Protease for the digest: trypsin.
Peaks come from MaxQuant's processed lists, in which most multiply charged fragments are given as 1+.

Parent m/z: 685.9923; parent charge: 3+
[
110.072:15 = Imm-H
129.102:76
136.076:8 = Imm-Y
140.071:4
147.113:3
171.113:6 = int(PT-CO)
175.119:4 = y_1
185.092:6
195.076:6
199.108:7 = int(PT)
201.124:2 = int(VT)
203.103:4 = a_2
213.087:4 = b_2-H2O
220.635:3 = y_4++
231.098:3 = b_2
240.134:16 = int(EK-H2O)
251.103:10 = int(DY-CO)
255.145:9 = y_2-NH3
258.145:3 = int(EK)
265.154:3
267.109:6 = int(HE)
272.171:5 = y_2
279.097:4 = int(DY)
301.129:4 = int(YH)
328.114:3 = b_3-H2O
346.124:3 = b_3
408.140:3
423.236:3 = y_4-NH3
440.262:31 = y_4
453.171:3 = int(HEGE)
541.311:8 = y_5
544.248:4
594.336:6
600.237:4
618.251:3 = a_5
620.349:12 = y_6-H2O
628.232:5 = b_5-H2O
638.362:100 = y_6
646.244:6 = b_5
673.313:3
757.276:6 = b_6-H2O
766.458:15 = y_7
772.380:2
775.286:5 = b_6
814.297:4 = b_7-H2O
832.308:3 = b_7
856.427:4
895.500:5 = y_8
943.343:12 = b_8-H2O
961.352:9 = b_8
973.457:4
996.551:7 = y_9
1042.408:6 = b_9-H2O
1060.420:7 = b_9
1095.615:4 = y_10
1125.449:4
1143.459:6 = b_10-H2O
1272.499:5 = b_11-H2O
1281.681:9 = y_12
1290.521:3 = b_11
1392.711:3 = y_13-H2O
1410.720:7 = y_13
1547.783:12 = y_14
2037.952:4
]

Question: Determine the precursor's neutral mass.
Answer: It comes to 2054.955 Da, via (m/z − 1.00728) × 3.

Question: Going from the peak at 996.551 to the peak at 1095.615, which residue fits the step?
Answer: The gap is 99.064, which matches valine (V), residue mass 99.068.

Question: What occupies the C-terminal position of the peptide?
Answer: Arginine [R].

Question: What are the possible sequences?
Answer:
  ETDYHEGEVTEKPTPAPR - 99%

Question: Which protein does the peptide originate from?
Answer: Atlastin isoform X5 (LOC118275451, A0A9R0DE44, Spodoptera frugiperda), residues 11 to 28.